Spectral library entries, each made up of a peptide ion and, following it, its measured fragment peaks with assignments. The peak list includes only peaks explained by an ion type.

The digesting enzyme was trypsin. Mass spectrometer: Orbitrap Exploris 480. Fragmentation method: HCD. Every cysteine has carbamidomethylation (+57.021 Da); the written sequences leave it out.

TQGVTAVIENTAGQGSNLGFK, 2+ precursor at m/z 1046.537
pico 120.081 intens. 0.097 [imm(F)]
pico 129.102 intens. 0.135 [y1-H2O]
pico 147.113 intens. 0.160 [y1]
pico 185.165 intens. 0.527 [int. VI-CO]
pico 201.123 intens. 0.129 [int. VT]
pico 213.160 intens. 0.355 [int. VI]
pico 230.113 intens. 0.370 [b2]
pico 258.144 intens. 0.101 [int. GVT]
pico 272.159 intens. 0.091 [int. VTA]
pico 287.135 intens. 0.427 [b3]
pico 329.181 intens. 0.129 [int. GVTA]
pico 351.203 intens. 0.212 [y3]
pico 358.208 intens. 0.245 [a4]
pico 386.203 intens. 0.247 [b4]
pico 540.278 intens. 0.321 [y11++]
pico 558.288 intens. 0.263 [b6]
pico 578.332 intens. 0.086 [y5]
pico 639.347 intens. 0.229 [b7-H2O]
pico 657.356 intens. 0.272 [b7]
pico 722.384 intens. 0.305 [y7]
pico 770.439 intens. 0.094 [b8]
pico 907.464 intens. 0.481 [y9]
pico 978.501 intens. 0.291 [y10]
pico 1038.016 intens. 0.119 [prec-NH3++]
pico 1079.547 intens. 0.254 [y11]
pico 1193.591 intens. 0.493 [y12]
pico 1304.614 intens. 0.120 [y13-H2O]
pico 1305.610 intens. 0.127 [y13-NH3]
pico 1322.635 intens. 0.741 [y13]
pico 1418.692 intens. 0.143 [y14-NH3]
pico 1435.719 intens. 1.000 [y14]
pico 1534.785 intens. 0.363 [y15]
pico 1605.823 intens. 0.190 [y16]
pico 1706.871 intens. 0.273 [y17]
Confidence: almost certain

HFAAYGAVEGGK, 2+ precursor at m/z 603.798
pico 102.055 intens. 0.053 [imm(E)]
pico 110.071 intens. 1.000 [imm(H)]
pico 120.081 intens. 0.069 [imm(F)]
pico 129.102 intens. 0.193 [y1-H2O]
pico 130.086 intens. 0.053 [y1-NH3]
pico 136.076 intens. 0.064 [imm(Y)]
pico 147.113 intens. 0.123 [y1]
pico 186.124 intens. 0.050 [y2-H2O]
pico 201.123 intens. 0.065 [int. VE-CO]
pico 204.134 intens. 0.088 [y2]
pico 229.118 intens. 0.046 [int. VE]
pico 257.140 intens. 0.550 [a2]
pico 261.156 intens. 0.242 [y3]
pico 285.135 intens. 0.594 [b2]
pico 338.161 intens. 0.154 [b3-H2O]
pico 356.174 intens. 0.070 [b3]
pico 372.188 intens. 0.074 [y4-H2O]
pico 390.199 intens. 0.178 [y4]
pico 391.197 intens. 0.062 [int. YGAV]
pico 427.208 intens. 0.081 [b4]
pico 489.268 intens. 0.088 [y5]
pico 590.271 intens. 0.043 [b5]
pico 594.792 intens. 0.071 [prec-H2O++]
pico 617.327 intens. 0.145 [y7]
pico 718.331 intens. 0.104 [b7]
pico 780.389 intens. 0.155 [y8]
pico 817.399 intens. 0.069 [b8]
pico 851.426 intens. 0.188 [y9]
pico 922.463 intens. 0.648 [y10]
pico 946.441 intens. 0.053 [b9]
pico 1069.532 intens. 0.334 [y11]
Confidence: almost certain

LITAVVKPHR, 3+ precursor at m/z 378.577
pico 110.071 intens. 0.102 [imm(H)]
pico 143.118 intens. 0.080 [int. AV-CO]
pico 145.097 intens. 0.250 [int. TA-CO]
pico 171.113 intens. 0.047 [int. AV]
pico 173.092 intens. 0.426 [int. TA]
pico 175.119 intens. 0.252 [y1]
pico 187.144 intens. 0.069 [int. IT-CO]
pico 197.128 intens. 0.051 [int. IT-H2O]
pico 199.181 intens. 1.000 [a2]
pico 205.119 intens. 0.034 [y3++]
pico 215.139 intens. 0.055 [int. IT]
pico 227.175 intens. 0.180 [b2]
pico 228.169 intens. 0.069 [int. VK]
pico 269.167 intens. 0.081 [y4++]
pico 272.160 intens. 0.320 [int. TAV]
pico 318.701 intens. 0.071 [y5++]
pico 368.235 intens. 0.267 [y6++]
pico 371.229 intens. 0.055 [int. TAVV]
pico 403.753 intens. 0.251 [y7++]
pico 409.230 intens. 0.685 [y3]
pico 445.272 intens. 0.039 [y8-H2O++]
pico 454.277 intens. 0.777 [y8++]
pico 501.814 intens. 0.047 [y9-H2O++]
pico 510.819 intens. 0.182 [y9++]
pico 537.326 intens. 0.405 [y4]
pico 636.394 intens. 0.564 [y5]
pico 735.463 intens. 0.250 [y6]
pico 806.499 intens. 0.109 [y7]
Confidence: almost certain

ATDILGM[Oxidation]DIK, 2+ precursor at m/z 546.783
pico 129.102 intens. 0.310 [y1-H2O]
pico 130.086 intens. 0.092 [y1-NH3]
pico 145.097 intens. 0.480 [a2]
pico 147.113 intens. 0.248 [y1]
pico 155.082 intens. 0.275 [b2-H2O]
pico 173.092 intens. 0.423 [b2]
pico 260.197 intens. 0.190 [y2]
pico 270.108 intens. 0.499 [b3-H2O]
pico 288.119 intens. 0.602 [b3]
pico 320.091 intens. 0.102 [int. GM[Oxidation]D]
pico 330.166 intens. 0.072 [int. TDI]
pico 373.208 intens. 0.252 [a4]
pico 375.224 intens. 0.072 [y3]
pico 383.193 intens. 0.105 [b4-H2O]
pico 401.203 intens. 0.209 [b4]
pico 433.176 intens. 0.139 [int. LGM[Oxidation]D]
pico 515.283 intens. 0.257 [y5-CH4SO]
pico 579.279 intens. 0.813 [y5]
pico 628.367 intens. 0.357 [y6-CH4SO]
pico 692.365 intens. 1.000 [y6]
pico 741.450 intens. 0.121 [y7-CH4SO]
pico 805.450 intens. 0.252 [y7]
pico 856.478 intens. 0.305 [y8-CH4SO]
pico 920.476 intens. 0.533 [y8]
Confidence: almost certain